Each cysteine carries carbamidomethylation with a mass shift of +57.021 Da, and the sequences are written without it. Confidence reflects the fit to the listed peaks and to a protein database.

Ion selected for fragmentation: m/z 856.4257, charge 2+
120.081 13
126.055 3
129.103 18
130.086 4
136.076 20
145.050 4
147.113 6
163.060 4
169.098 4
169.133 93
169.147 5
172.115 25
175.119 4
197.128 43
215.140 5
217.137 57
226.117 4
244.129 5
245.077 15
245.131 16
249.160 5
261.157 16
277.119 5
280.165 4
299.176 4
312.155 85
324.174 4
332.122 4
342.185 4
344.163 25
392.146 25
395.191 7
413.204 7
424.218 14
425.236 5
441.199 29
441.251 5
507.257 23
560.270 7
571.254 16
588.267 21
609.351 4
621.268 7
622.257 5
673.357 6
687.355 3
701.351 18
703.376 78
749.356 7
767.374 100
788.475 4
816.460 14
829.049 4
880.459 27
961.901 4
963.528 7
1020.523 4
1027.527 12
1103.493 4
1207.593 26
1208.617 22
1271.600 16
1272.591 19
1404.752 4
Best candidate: MLPVDEFLPVM(ox)YNK (99%)
Modified residues: oxidation on M11 | Share of listed intensity explained: 68% | Bonds covered: 10 of 13 | Protein match: Procollagen galactosyltransferase 2 (COLGALT2, Q8IYK4) | Taxon: Homo sapiens | Measured neutral mass: 1710.837 Da | Order taken from the database: M1-L2, D5-E6, P9-V10
Annotated peaks: 120.081 is F immonium | 129.103 is y1-H2O | 130.086 is y1-NH3 | 136.076 is Y immonium | 147.113 is y1 | 217.137 is a2 | 244.129 is y2-NH3 | 245.131 is b2 | 261.157 is y2 | 312.155 is PVD internal | 324.174 is b3-H2O | 342.185 is b3 | 344.163 is PVM(ox) internal | 392.146 is DEF internal | 424.218 is y3 | 425.236 is LPVD internal | 441.199 is PVDE internal | 441.251 is b4 | 507.257 is y4-CH4SO | 571.254 is y4 | 588.267 is PVDEF internal | 621.268 is PVM(ox)YN internal | 701.351 is PVDEFL internal | 703.376 is y6-CH4SO | 767.374 is y6 | 816.460 is y7-CH4SO | 880.459 is y7 | 963.528 is y8-CH4SO | 1027.527 is y8 | 1207.593 is y10-CH4SO | 1271.600 is y10

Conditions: The sample originates from Homo sapiens. Protein cleavage by trypsin. The fragmentation method was HCD.